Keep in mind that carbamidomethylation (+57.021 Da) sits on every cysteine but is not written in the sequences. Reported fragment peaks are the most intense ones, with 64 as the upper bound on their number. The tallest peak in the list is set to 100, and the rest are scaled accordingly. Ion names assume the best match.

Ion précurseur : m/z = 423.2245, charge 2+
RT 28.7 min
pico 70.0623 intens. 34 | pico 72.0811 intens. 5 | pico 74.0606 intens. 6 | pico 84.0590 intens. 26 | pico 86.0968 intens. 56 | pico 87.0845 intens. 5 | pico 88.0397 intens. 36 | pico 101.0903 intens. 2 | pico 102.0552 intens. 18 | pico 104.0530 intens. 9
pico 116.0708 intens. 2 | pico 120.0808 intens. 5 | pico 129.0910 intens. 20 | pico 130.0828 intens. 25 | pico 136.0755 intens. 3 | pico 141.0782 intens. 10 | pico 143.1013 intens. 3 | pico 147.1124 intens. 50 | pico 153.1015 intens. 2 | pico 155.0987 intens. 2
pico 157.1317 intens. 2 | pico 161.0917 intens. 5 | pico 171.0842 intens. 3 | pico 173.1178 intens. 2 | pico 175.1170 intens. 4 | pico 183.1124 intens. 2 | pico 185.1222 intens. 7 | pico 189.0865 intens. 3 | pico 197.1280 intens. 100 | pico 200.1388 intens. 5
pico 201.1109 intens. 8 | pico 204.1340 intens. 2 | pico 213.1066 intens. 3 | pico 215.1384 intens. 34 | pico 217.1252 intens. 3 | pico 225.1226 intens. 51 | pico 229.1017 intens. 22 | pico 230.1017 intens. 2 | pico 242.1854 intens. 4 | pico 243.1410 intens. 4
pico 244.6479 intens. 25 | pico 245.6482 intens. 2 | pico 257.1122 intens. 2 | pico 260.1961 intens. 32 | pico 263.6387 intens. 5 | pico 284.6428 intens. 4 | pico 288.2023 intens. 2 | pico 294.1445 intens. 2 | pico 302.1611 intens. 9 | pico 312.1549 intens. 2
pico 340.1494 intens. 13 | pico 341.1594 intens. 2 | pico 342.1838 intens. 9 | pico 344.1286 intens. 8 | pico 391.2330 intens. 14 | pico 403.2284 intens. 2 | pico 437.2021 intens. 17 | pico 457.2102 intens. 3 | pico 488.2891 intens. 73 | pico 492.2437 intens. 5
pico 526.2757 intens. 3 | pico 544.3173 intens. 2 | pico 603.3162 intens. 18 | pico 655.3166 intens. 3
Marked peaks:
y1 +K: 147.1124
y2 +I: 260.1961
y3 +M: 391.2330
y4 +P: 488.2891
y4^2+: 244.6479
y5 +D: 603.3162
y5^2+: 302.1611
y2-H2O: 242.1854
b2-H2O: 225.1226
b3-H2O: 340.1494
b4-H2O: 437.2021
a1: 102.0552
a2: 215.1384
internal-PM: 229.1017
internal-PMI: 342.1838
internal-DPM: 344.1286
internal-LDPM: 457.2102
imm. L/I: 86.0968
imm. D: 88.0397
imm. M: 104.0530
Interpretation: ELDPMIK
Reliability: 99%
Molecular formula: C37H64N8O12S
Calculated monoisotopic mass: 844.4364 Da
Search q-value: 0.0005
From protein: Formate acetyltransferase 1 (pflB, P09373)
Position in protein: 129-135
Residues whose order the peaks leave open: E1-L2

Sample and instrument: Sample source (organism): Escherichia coli. Experimental condition: material: cells; extract: insoluble protein aggregates (detergent-washed pellet). Enzyme: trypsin. Instrument for these spectra: Q Exactive HF.